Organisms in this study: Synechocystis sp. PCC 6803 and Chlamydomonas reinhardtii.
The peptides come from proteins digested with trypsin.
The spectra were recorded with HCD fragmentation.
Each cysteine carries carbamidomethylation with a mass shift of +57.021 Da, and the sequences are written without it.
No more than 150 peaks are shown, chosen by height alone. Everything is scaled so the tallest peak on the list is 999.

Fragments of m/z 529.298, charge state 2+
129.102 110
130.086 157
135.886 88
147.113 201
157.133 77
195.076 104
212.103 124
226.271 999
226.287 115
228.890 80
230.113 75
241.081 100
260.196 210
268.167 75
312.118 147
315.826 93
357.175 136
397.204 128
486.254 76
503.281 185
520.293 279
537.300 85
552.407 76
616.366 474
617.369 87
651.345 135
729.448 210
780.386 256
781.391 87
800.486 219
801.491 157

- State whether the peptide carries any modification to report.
  Modifications to report: none.

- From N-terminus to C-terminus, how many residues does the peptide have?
  Residue count: 9.

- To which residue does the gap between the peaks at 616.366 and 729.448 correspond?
  Difference 113.082, in line with leucine or isoleucine (L/I) (residue mass 113.084).

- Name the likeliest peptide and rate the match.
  {"QEALLNEIK": "99%"}

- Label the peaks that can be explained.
  129.102  y1-H2O
130.086  y1-NH3
147.113  y1
230.113  a2
241.081  b2-NH3
260.196  y2
312.118  b3-NH3
357.175  internal LNE
486.254  y4-NH3
503.281  y4
520.293  p-H2O++
537.300  b5-H2O
616.366  y5
617.369  y5 M+1
651.345  b6-H2O
729.448  y6
780.386  b7-H2O
781.391  b7-H2O M+1
800.486  y7
801.491  y7 M+1